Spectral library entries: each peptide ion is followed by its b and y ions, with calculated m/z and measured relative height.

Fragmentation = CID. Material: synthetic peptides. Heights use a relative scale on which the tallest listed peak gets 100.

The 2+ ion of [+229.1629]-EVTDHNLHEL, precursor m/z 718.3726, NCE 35
BEGIN PEAKS
359.213 | 2 (b1)
398.203 | 12 (y3)
406.211 | 1 (b5(2+))
458.281 | 2 (b2)
463.232 | 13 (b6(2+))
511.287 | 3 (y4)
519.775 | 14 (b7(2+))
559.329 | 2 (b3)
588.304 | 47 (b8(2+))
625.330 | 3 (y5)
652.825 | 100 (b9(2+))
674.356 | 33 (b4)
762.389 | 16 (y6)
811.415 | 6 (b5)
925.458 | 10 (b6)
978.464 | 1 (y8)
1038.542 | 30 (b7)
1077.532 | 1 (y9)
END PEAKS

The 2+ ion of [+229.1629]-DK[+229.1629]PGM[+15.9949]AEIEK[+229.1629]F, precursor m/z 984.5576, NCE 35
BEGIN PEAKS
345.197 | 20 (b1)
523.344 | 30 (y2)
652.387 | 12 (y3)
702.455 | 44 (b2)
723.389 | 2 (b9(2+))
765.471 | 23 (y4)
799.508 | 3 (b3)
812.463 | 100 (y10(2+))
856.529 | 14 (b4)
894.513 | 6 (y5)
902.018 | 53 (b10(2+))
965.551 | 9 (y6)
1003.565 | 3 (b5)
1074.602 | 2 (b6)
1169.607 | 6 (y8)
1203.644 | 27 (b7)
1266.660 | 23 (y9)
1316.728 | 5 (b8)
1445.771 | 12 (b9)
1623.918 | 8 (y10)
END PEAKS

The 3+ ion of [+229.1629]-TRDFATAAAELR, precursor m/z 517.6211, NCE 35
BEGIN PEAKS
175.119 | 6 (y1)
244.645 | 2 (y4(2+))
288.203 | 69 (y2)
301.677 | 17 (b3(2+))
375.211 | 2 (b4(2+))
410.729 | 3 (b5(2+))
417.246 | 2 (y3)
461.253 | 4 (b6(2+))
475.259 | 2 (y9(2+))
488.283 | 9 (y4)
532.772 | 21 (y10(2+))
559.320 | 10 (y5)
567.809 | 24 (b9(2+))
602.346 | 4 (b3)
610.823 | 4 (y11(2+))
630.357 | 7 (y6)
632.330 | 100 (b10(2+))
688.872 | 7 (b11(2+))
731.405 | 5 (y7)
802.442 | 2 (y8)
949.510 | 4 (y9)
END PEAKS

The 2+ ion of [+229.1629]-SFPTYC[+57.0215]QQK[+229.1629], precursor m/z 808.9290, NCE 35
BEGIN PEAKS
317.202 | 17 (b1)
376.276 | 12 (y1)
464.271 | 34 (b2)
504.334 | 8 (y2)
561.323 | 1 (b3)
577.297 | 6 (y7(2+))
632.393 | 8 (y3)
650.831 | 14 (y8(2+))
662.371 | 7 (b4)
792.424 | 18 (y4)
825.434 | 5 (b5)
955.487 | 15 (y5)
985.465 | 6 (b6)
1056.535 | 8 (y6)
1113.524 | 8 (b7)
1153.587 | 100 (y7)
1241.582 | 10 (b8)
1300.656 | 19 (y8)
END PEAKS

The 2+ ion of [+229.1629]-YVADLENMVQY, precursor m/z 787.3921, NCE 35
BEGIN PEAKS
310.140 | 29 (y2)
393.234 | 2 (b1)
409.208 | 9 (y3)
492.302 | 4 (b2)
540.249 | 4 (y4)
563.339 | 4 (b3)
654.292 | 9 (y5)
678.366 | 11 (b4)
791.450 | 4 (b5)
920.493 | 18 (b6)
1011.445 | 4 (y8)
1034.536 | 24 (b7)
1165.576 | 36 (b8)
1181.551 | 2 (y10)
1264.645 | 100 (b9)
END PEAKS

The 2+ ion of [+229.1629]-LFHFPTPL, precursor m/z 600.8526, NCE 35
BEGIN PEAKS
229.155 | 57 (y2)
330.202 | 3 (y3)
343.254 | 8 (b1)
356.195 | 10 (y6(2+))
387.729 | 20 (b4(2+))
427.255 | 26 (y4)
429.729 | 3 (y7(2+))
436.255 | 9 (b5(2+))
486.779 | 45 (b6(2+))
490.323 | 8 (b2)
535.305 | 87 (b7(2+))
574.324 | 19 (y5)
627.382 | 34 (b3)
711.382 | 2 (y6)
774.450 | 100 (b4)
858.451 | 3 (y7)
871.503 | 3 (b5)
972.550 | 51 (b6)
1069.603 | 1 (b7)
END PEAKS

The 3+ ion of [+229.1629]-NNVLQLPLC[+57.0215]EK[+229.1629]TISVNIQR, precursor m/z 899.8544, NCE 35
BEGIN PEAKS
303.178 | 2 (y2)
315.190 | 1 (y5(2+))
344.213 | 9 (b1)
358.706 | 6 (y6(2+))
415.248 | 1 (y7(2+))
416.262 | 5 (y3)
458.256 | 31 (b2)
530.305 | 19 (y4)
557.324 | 46 (b3)
629.373 | 11 (y5)
644.401 | 49 (y9(2+))
670.409 | 41 (b4)
708.922 | 12 (y10(2+))
716.405 | 37 (y6)
788.938 | 31 (y11(2+))
798.467 | 100 (b5)
829.489 | 20 (y7)
845.480 | 16 (y12(2+))
884.513 | 46 (b11(2+))
911.551 | 49 (b6)
930.537 | 26 (y8)
935.037 | 15 (b12(2+))
950.548 | 47 (y14(2+))
991.579 | 25 (b13(2+))
1008.604 | 4 (b7)
1014.577 | 28 (y15(2+))
1035.095 | 30 (b14(2+))
1071.119 | 47 (y16(2+))
1084.629 | 17 (b15(2+))
1120.654 | 26 (y17(2+))
1121.688 | 16 (b8)
1141.651 | 31 (b16(2+))
1177.675 | 22 (y18(2+))
1198.193 | 14 (b17(2+))
1262.222 | 47 (b18(2+))
1281.719 | 5 (b9)
1287.795 | 9 (y9)
1410.761 | 7 (b10)
1416.837 | 5 (y10)
1576.868 | 6 (y11)
1689.952 | 1 (y12)
1787.005 | 20 (y13)
1900.089 | 4 (y14)
END PEAKS

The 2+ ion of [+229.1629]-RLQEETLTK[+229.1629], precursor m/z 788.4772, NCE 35
BEGIN PEAKS
376.276 | 63 (y1)
386.271 | 29 (b1)
443.253 | 4 (b5(2+))
477.323 | 49 (y2)
493.777 | 6 (b6(2+))
499.355 | 10 (b2)
550.319 | 4 (b7(2+))
590.407 | 25 (y3)
600.843 | 8 (b8(2+))
627.414 | 22 (b3)
691.455 | 84 (y4)
756.457 | 100 (b4)
820.498 | 69 (y5)
885.499 | 65 (b5)
949.540 | 22 (y6)
986.547 | 12 (b6)
1077.599 | 20 (y7)
1099.631 | 22 (b7)
1190.683 | 53 (y8)
1200.679 | 25 (b8)
END PEAKS

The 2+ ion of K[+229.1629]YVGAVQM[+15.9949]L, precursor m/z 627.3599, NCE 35
BEGIN PEAKS
279.137 | 12 (y2)
374.731 | 2 (b5(2+))
407.196 | 17 (y3)
424.266 | 3 (b6(2+))
488.295 | 8 (b7(2+))
506.264 | 11 (y4)
521.328 | 8 (b2)
561.813 | 100 (b8(2+))
577.301 | 3 (y5)
620.397 | 14 (b3)
634.323 | 2 (y6)
677.418 | 3 (b4)
733.391 | 10 (y7)
748.456 | 19 (b5)
847.524 | 54 (b6)
975.582 | 32 (b7)
END PEAKS

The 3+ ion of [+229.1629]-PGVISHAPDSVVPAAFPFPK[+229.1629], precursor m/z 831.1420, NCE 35
BEGIN PEAKS
359.228 | 4 (y4(2+))
376.276 | 5 (y1)
410.748 | 1 (b6(2+))
432.763 | 1 (y5(2+))
446.266 | 2 (b7(2+))
473.328 | 14 (y2)
552.306 | 19 (b9(2+))
595.822 | 3 (b10(2+))
596.397 | 3 (b4)
601.860 | 2 (y9(2+))
620.397 | 3 (y3)
645.356 | 11 (b11(2+))
683.429 | 2 (b5)
694.890 | 100 (b12(2+))
717.450 | 55 (y4)
743.417 | 4 (b13(2+))
752.424 | 2 (y12(2+))
778.935 | 7 (b14(2+))
800.950 | 8 (y13(2+))
814.454 | 12 (b15(2+))
820.488 | 3 (b6)
864.518 | 14 (y5)
887.988 | 55 (b16(2+))
891.525 | 10 (b7)
935.555 | 5 (y6)
936.514 | 4 (b17(2+))
988.578 | 1 (b8)
1006.592 | 2 (y7)
1010.049 | 5 (b18(2+))
1058.575 | 3 (b19(2+))
1103.605 | 44 (b9)
1202.714 | 3 (y9)
1289.705 | 2 (b11)
1388.774 | 12 (b12)
END PEAKS

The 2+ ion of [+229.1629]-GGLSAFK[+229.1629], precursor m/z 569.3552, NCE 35
BEGIN PEAKS
287.192 | 13 (b1)
344.213 | 30 (b2)
376.276 | 65 (y1)
397.752 | 1 (y5(2+))
457.297 | 56 (b3)
523.344 | 58 (y2)
544.329 | 46 (b4)
594.381 | 47 (y3)
615.366 | 52 (b5)
681.413 | 100 (y4)
762.435 | 47 (b6)
794.497 | 18 (y5)
851.519 | 35 (y6)
END PEAKS